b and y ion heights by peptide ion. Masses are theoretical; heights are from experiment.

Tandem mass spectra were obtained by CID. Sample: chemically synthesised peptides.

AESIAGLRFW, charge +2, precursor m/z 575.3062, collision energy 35
678.372 ; intensité 100 (y5) / 798.447 ; intensité 81 (b8) / 749.409 ; intensité 74 (y6) / 508.267 ; intensité 68 (y3)
352.166 ; intensité 66 (y2) / 945.515 ; intensité 30 (b9) / 949.525 ; intensité 26 (y8) / 642.346 ; intensité 23 (b7)
472.240 ; intensité 21 (b5) / 475.266 ; intensité 15 (y8^2) / 205.097 ; intensité 15 (y1) / 621.351 ; intensité 15 (y4)
201.087 ; intensité 13 (b2) / 288.119 ; intensité 9 (b3) / 862.493 ; intensité 9 (y7) / 401.203 ; intensité 9 (b4)
529.262 ; intensité 5 (b6) / 473.261 ; intensité 5 (b9^2) / 399.727 ; intensité 1 (b8^2) / 431.750 ; intensité 1 (y7^2)
539.788 ; intensité 1 (y9^2) / 375.208 ; intensité 1 (y6^2)

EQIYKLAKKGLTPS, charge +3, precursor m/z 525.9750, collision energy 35
687.411 ; intensité 100 (b12^2) / 203.103 ; intensité 73 (y2) / 659.908 ; intensité 45 (y12^2) / 603.366 ; intensité 33 (y11^2)
735.938 ; intensité 13 (b13^2) / 474.256 ; intensité 12 (y5) / 457.787 ; intensité 9 (y9^2) / 551.835 ; intensité 6 (b9^2)
304.150 ; intensité 6 (y3) / 730.446 ; intensité 5 (y7) / 401.245 ; intensité 5 (y8^2) / 365.727 ; intensité 5 (y7^2)
636.887 ; intensité 4 (b11^2) / 602.351 ; intensité 4 (y6) / 258.108 ; intensité 4 (b2) / 775.435 ; intensité 4 (b6)
801.483 ; intensité 3 (y8) / 371.193 ; intensité 2 (b3) / 521.835 ; intensité 2 (y10^2) / 662.351 ; intensité 2 (b5)
846.472 ; intensité 2 (b7) / 388.221 ; intensité 1 (b6^2) / 723.938 ; intensité 1 (y13^2) / 417.234 ; intensité 1 (y4)
914.567 ; intensité 1 (y9) / 534.256 ; intensité 1 (b4) / 580.345 ; intensité 1 (b10^2) / 974.567 ; intensité 1 (b8)
1042.662 ; intensité 1 (y10) / 1102.662 ; intensité 1 (b9)

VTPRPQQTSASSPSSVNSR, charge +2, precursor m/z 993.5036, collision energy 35
1532.730 ; intensité 100 (y15) / 893.446 ; intensité 91 (y17^2) / 746.379 ; intensité 63 (y7) / 1240.628 ; intensité 52 (b12)
1179.560 ; intensité 39 (y12) / 1078.512 ; intensité 33 (y11) / 833.411 ; intensité 31 (y8) / 1153.596 ; intensité 28 (b11)
920.443 ; intensité 27 (y9) / 766.869 ; intensité 26 (y15^2) / 454.277 ; intensité 23 (b4) / 1610.813 ; intensité 21 (b16)
1307.619 ; intensité 19 (y13) / 1066.564 ; intensité 18 (b10) / 1811.888 ; intensité 13 (b18) / 807.447 ; intensité 12 (b7)
908.495 ; intensité 12 (b8) / 943.969 ; intensité 10 (y18^2) / 562.294 ; intensité 10 (y5) / 1424.713 ; intensité 10 (b14)
649.326 ; intensité 10 (y6) / 475.262 ; intensité 9 (y4) / 679.389 ; intensité 8 (b6) / 1511.745 ; intensité 8 (b15)
590.284 ; intensité 7 (y12^2) / 376.194 ; intensité 6 (y3) / 1724.856 ; intensité 6 (b17) / 1435.677 ; intensité 3 (y14)
844.919 ; intensité 3 (y16^2) / 620.818 ; intensité 3 (b12^2) / 906.448 ; intensité 3 (b18^2) / 577.302 ; intensité 3 (b11^2)
1337.681 ; intensité 2 (b13) / 712.860 ; intensité 2 (b14^2) / 1688.831 ; intensité 2 (y16) / 995.527 ; intensité 1 (b9)
756.376 ; intensité 1 (b15^2) / 669.344 ; intensité 1 (b13^2)

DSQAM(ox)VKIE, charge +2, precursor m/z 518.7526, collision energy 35
889.445 ; intensité 100 (b8) / 648.266 ; intensité 70 (b6) / 389.239 ; intensité 63 (y3) / 776.361 ; intensité 62 (b7)
261.145 ; intensité 53 (y2) / 706.380 ; intensité 52 (y6) / 635.343 ; intensité 35 (y5) / 488.308 ; intensité 35 (y4)
417.723 ; intensité 33 (y7^2) / 445.226 ; intensité 25 (b8^2) / 549.197 ; intensité 21 (b5) / 402.162 ; intensité 18 (b4)
461.239 ; intensité 10 (y8^2) / 388.684 ; intensité 8 (b7^2) / 148.060 ; intensité 8 (y1) / 331.125 ; intensité 7 (b3)
834.439 ; intensité 6 (y7) / 203.066 ; intensité 4 (b2) / 353.694 ; intensité 1 (y6^2) / 318.175 ; intensité 1 (y5^2)
244.658 ; intensité 1 (y4^2)

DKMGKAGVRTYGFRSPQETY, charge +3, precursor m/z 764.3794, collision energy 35
706.361 ; intensité 100 (b13^2) / 1024.505 ; intensité 67 (y18^2) / 958.984 ; intensité 58 (y17^2) / 866.426 ; intensité 28 (y15^2)
830.908 ; intensité 16 (y14^2) / 1055.529 ; intensité 16 (b19^2) / 1005.005 ; intensité 8 (b18^2) / 930.474 ; intensité 7 (y16^2)
631.323 ; intensité 7 (b6) / 637.283 ; intensité 4 (y5) / 632.827 ; intensité 4 (b12^2) / 724.315 ; intensité 4 (y6)
375.170 ; intensité 3 (b3) / 560.286 ; intensité 3 (b5) / 244.129 ; intensité 2 (b2) / 624.288 ; intensité 2 (y10^2)
784.412 ; intensité 2 (b14^2) / 542.757 ; intensité 2 (y9^2) / 827.928 ; intensité 2 (b15^2) / 1084.506 ; intensité 2 (y9)
876.454 ; intensité 2 (b16^2) / 880.416 ; intensité 2 (y7) / 472.261 ; intensité 1 (b9^2) / 283.129 ; intensité 1 (y2)
802.397 ; intensité 1 (y13^2) / 540.230 ; intensité 1 (y4) / 604.316 ; intensité 1 (b11^2) / 432.191 ; intensité 1 (b4)
522.785 ; intensité 1 (b10^2) / 943.514 ; intensité 1 (b9) / 514.246 ; intensité 1 (y8^2) / 1027.484 ; intensité 1 (y8)
1044.562 ; intensité 1 (b10) / 787.413 ; intensité 1 (b8) / 1348.617 ; intensité 1 (y11) / 412.171 ; intensité 1 (y3)
316.165 ; intensité 1 (b6^2) / 394.210 ; intensité 1 (b8^2) / 1207.625 ; intensité 1 (b11) / 1088.552 ; intensité 1 (y19^2)
1247.569 ; intensité 1 (y10) / 1264.647 ; intensité 1 (b12) / 216.599 ; intensité 1 (b4^2) / 1411.715 ; intensité 1 (b13)

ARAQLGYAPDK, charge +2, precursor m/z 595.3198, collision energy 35
831.447 ; intensité 100 (b8) / 359.193 ; intensité 48 (y3) / 760.410 ; intensité 28 (b7) / 1043.527 ; intensité 25 (b10)
430.230 ; intensité 15 (y4) / 962.494 ; intensité 9 (y9) / 650.314 ; intensité 8 (y6) / 262.140 ; intensité 6 (y2)
540.325 ; intensité 6 (b5) / 763.398 ; intensité 4 (y7) / 427.241 ; intensité 3 (b4) / 228.146 ; intensité 2 (b2)
559.801 ; intensité 1 (y10^2) / 891.457 ; intensité 1 (y8) / 380.709 ; intensité 1 (b7^2) / 299.177 ; intensité 1 (b6^2)
299.183 ; intensité 1 (b3) / 297.150 ; intensité 1 (y5^2) / 928.500 ; intensité 1 (b9) / 597.347 ; intensité 1 (b6)
416.227 ; intensité 1 (b8^2) / 481.751 ; intensité 1 (y9^2) / 464.754 ; intensité 1 (b9^2) / 522.267 ; intensité 1 (b10^2)
446.232 ; intensité 1 (y8^2) / 382.203 ; intensité 1 (y7^2) / 593.293 ; intensité 1 (y5) / 1118.595 ; intensité 1 (y10)

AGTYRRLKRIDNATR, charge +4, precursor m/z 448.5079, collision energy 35
461.247 ; intensité 100 (y4) / 543.823 ; intensité 47 (y9^2) / 414.918 ; intensité 19 (y10^3) / 621.873 ; intensité 16 (y10^2)
347.204 ; intensité 13 (y3) / 409.735 ; intensité 11 (b7^2) / 539.638 ; intensité 11 (b14^3) / 175.119 ; intensité 10 (y1)
405.919 ; intensité 9 (b10^3) / 505.955 ; intensité 9 (b13^3) / 276.167 ; intensité 8 (y2) / 487.281 ; intensité 8 (y8^2)
482.276 ; intensité 8 (b12^3) / 362.884 ; intensité 5 (y9^3) / 554.989 ; intensité 5 (y13^3) / 576.274 ; intensité 5 (y5)
551.833 ; intensité 5 (b9^2) / 573.996 ; intensité 4 (y14^3) / 473.783 ; intensité 4 (b8^2) / 689.358 ; intensité 3 (y6)
521.306 ; intensité 2 (y12^3) / 466.952 ; intensité 2 (y11^3) / 345.182 ; intensité 1 (y6^2) / 608.375 ; intensité 1 (b10^2)
230.114 ; intensité 1 (b3) / 665.889 ; intensité 1 (b11^2) / 129.066 ; intensité 1 (b2) / 722.910 ; intensité 1 (b12^2)
288.640 ; intensité 1 (y5^2) / 705.379 ; intensité 1 (b6) / 758.429 ; intensité 1 (b13^2) / 444.262 ; intensité 1 (b11^3)
282.491 ; intensité 1 (y7^3) / 818.463 ; intensité 1 (b7) / 273.493 ; intensité 1 (b7^3) / 231.127 ; intensité 1 (y4^2)
316.191 ; intensité 1 (b8^3) / 781.455 ; intensité 1 (y12^2) / 808.953 ; intensité 1 (b14^2) / 946.558 ; intensité 1 (b8)
845.459 ; intensité 1 (y7) / 860.490 ; intensité 1 (y14^2) / 1242.739 ; intensité 1 (y10)

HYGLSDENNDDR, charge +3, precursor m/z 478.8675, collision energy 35
633.259 ; intensité 100 (y5) / 519.216 ; intensité 89 (y4) / 405.173 ; intensité 86 (y3) / 401.672 ; intensité 85 (b7^2)
471.235 ; intensité 85 (b4) / 673.294 ; intensité 82 (b6) / 558.267 ; intensité 70 (b5) / 515.715 ; intensité 57 (b9^2)
317.133 ; intensité 53 (y5^2) / 802.337 ; intensité 45 (b7) / 458.693 ; intensité 41 (b8^2) / 439.168 ; intensité 34 (y7^2)
381.654 ; intensité 34 (y6^2) / 290.146 ; intensité 33 (y2) / 573.228 ; intensité 15 (b10^2) / 337.151 ; intensité 10 (b6^2)
260.112 ; intensité 9 (y4^2) / 358.151 ; intensité 9 (b3) / 916.380 ; intensité 9 (b8) / 762.301 ; intensité 9 (y6)
203.090 ; intensité 9 (y3^2) / 175.119 ; intensité 8 (y1) / 301.130 ; intensité 7 (b2) / 279.637 ; intensité 5 (b5^2)
236.121 ; intensité 5 (b4^2) / 630.742 ; intensité 5 (b11^2) / 539.226 ; intensité 4 (y9^2) / 877.328 ; intensité 2 (y7)
482.684 ; intensité 2 (y8^2) / 964.360 ; intensité 1 (y8) / 151.068 ; intensité 1 (b2^2)

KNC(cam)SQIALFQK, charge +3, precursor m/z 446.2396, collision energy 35
606.361 ; intensité 100 (y5) / 535.324 ; intensité 97 (y4) / 401.697 ; intensité 73 (b7^2) / 366.179 ; intensité 65 (b6^2)
422.240 ; intensité 58 (y3) / 618.266 ; intensité 57 (b5) / 719.445 ; intensité 40 (y6) / 309.637 ; intensité 33 (b5^2)
303.684 ; intensité 29 (y5^2) / 360.226 ; intensité 27 (y6^2) / 458.239 ; intensité 27 (b8^2) / 731.350 ; intensité 26 (b6)
268.166 ; intensité 10 (y4^2) / 595.803 ; intensité 9 (b10^2) / 490.208 ; intensité 8 (b4) / 802.388 ; intensité 8 (b7)
531.774 ; intensité 7 (b9^2) / 424.255 ; intensité 6 (y7^2) / 403.176 ; intensité 5 (b3) / 604.808 ; intensité 4 (y10^2)
275.171 ; intensité 4 (y2) / 147.113 ; intensité 3 (y1) / 245.608 ; intensité 2 (b4^2) / 467.771 ; intensité 1 (y8^2)
243.145 ; intensité 1 (b2) / 915.472 ; intensité 1 (b8) / 847.504 ; intensité 1 (y7) / 934.536 ; intensité 1 (y8)
202.092 ; intensité 1 (b3^2) / 1062.540 ; intensité 1 (b9) / 138.089 ; intensité 1 (y2^2)

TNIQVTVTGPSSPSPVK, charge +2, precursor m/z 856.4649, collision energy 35
956.505 ; intensité 100 (y10) / 1156.621 ; intensité 61 (y12) / 798.436 ; intensité 41 (y8) / 1055.573 ; intensité 23 (y11)
756.425 ; intensité 23 (b7) / 527.319 ; intensité 21 (y5) / 1255.689 ; intensité 19 (y13) / 556.309 ; intensité 17 (b5)
614.351 ; intensité 12 (y6) / 914.494 ; intensité 10 (b9) / 1383.748 ; intensité 8 (y14) / 657.357 ; intensité 8 (b6)
343.234 ; intensité 8 (y3) / 528.290 ; intensité 7 (y11^2) / 1185.611 ; intensité 7 (b12) / 692.378 ; intensité 6 (y14^2)
457.241 ; intensité 6 (b4) / 329.182 ; intensité 5 (b3) / 1369.696 ; intensité 4 (b14) / 701.383 ; intensité 4 (y7)
1565.817 ; intensité 4 (b16) / 1098.579 ; intensité 3 (b11) / 428.232 ; intensité 2 (y9^2) / 628.348 ; intensité 2 (y13^2)
430.266 ; intensité 2 (y4) / 1496.832 ; intensité 1 (y15) / 1011.547 ; intensité 1 (b10) / 1282.664 ; intensité 1 (b13)
855.457 ; intensité 1 (y9) / 1466.749 ; intensité 1 (b15) / 1610.875 ; intensité 1 (y16) / 857.473 ; intensité 1 (b8)
246.181 ; intensité 1 (y2)

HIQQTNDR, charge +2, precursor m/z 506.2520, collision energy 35
761.354 ; intensité 100 (y6) / 251.150 ; intensité 36 (b2) / 437.723 ; intensité 21 (y7^2) / 361.683 ; intensité 20 (b6^2)
633.295 ; intensité 17 (y5) / 874.438 ; intensité 15 (y7) / 837.385 ; intensité 14 (b7) / 175.119 ; intensité 12 (y1)
254.137 ; intensité 7 (b4^2) / 379.209 ; intensité 3 (b3) / 404.189 ; intensité 3 (y3)

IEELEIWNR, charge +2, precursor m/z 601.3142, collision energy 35
959.495 ; intensité 100 (y7) / 475.241 ; intensité 85 (y3) / 717.368 ; intensité 72 (y5) / 588.325 ; intensité 60 (y4)
727.387 ; intensité 45 (b6) / 243.134 ; intensité 41 (b2) / 830.452 ; intensité 39 (y6) / 372.177 ; intensité 30 (b3)
485.261 ; intensité 28 (b4) / 614.303 ; intensité 23 (b5) / 289.162 ; intensité 20 (y2) / 913.467 ; intensité 19 (b7)
1027.510 ; intensité 8 (b8) / 1088.537 ; intensité 7 (y8) / 544.772 ; intensité 5 (y8^2) / 480.251 ; intensité 3 (y7^2)
175.119 ; intensité 2 (y1) / 294.666 ; intensité 1 (y4^2) / 359.188 ; intensité 1 (y5^2) / 415.730 ; intensité 1 (y6^2)